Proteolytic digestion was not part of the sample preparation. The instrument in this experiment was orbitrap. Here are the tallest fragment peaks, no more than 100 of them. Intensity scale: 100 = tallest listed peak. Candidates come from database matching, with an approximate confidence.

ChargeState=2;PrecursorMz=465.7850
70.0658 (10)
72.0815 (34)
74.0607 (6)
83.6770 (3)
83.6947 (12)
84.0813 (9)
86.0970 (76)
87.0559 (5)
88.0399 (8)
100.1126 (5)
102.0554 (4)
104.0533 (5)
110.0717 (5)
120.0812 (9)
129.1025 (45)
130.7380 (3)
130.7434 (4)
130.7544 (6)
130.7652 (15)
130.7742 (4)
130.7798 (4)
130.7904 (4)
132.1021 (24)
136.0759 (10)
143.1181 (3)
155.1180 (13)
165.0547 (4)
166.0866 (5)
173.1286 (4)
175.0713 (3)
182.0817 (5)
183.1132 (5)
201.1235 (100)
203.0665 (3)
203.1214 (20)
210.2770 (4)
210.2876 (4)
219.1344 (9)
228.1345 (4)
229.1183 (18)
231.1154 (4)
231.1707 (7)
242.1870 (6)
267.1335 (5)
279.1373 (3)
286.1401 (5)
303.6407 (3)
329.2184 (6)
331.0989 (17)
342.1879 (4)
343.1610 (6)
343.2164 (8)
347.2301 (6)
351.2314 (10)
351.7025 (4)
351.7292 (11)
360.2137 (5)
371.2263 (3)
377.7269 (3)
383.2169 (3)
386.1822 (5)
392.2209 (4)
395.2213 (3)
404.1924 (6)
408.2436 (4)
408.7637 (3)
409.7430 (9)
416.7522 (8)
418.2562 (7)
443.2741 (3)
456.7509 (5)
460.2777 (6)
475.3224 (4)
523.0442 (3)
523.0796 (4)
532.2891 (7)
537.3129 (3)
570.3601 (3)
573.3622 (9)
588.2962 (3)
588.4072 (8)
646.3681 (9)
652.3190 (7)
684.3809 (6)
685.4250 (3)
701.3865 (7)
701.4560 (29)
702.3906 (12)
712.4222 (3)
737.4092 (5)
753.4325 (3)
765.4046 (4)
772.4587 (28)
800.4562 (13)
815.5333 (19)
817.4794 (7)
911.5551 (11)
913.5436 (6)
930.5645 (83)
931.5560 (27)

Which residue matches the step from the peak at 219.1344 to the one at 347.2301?
The peaks are 128.0957 apart, matching lysine (K) with residue mass 128.0950.

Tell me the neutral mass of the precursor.
First m/z − 1.00728, then × 2: 929.555 Da.

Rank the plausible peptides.
DLNLKKSL
Assignment confidence: 99%

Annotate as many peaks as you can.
{"Imm-K-NH3": 84.0813, "Imm-L/I": 86.0970, "Imm-N": 87.0559, "a1": 88.0399, "y1": 132.1021, "a2": 201.1235, "y2": 219.1344, "b2": 229.1183, "y3-H2O": 329.2184, "b3": 343.1610, "y6-NH3++": 343.2164, "y3": 347.2301, "y6++": 351.7292, "y4": 475.3224, "y5": 588.4072, "y6-NH3": 685.4250, "y7": 815.5333, "prec": 930.5645}

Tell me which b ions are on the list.
b2 and b3.

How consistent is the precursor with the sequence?
The calculated m/z is 465.7846, so the error is +0.9 ppm.

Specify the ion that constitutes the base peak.
The peak at m/z 201.1235 comes from a2, that is, the first 2 residues (DL), charge 1+, minus CO.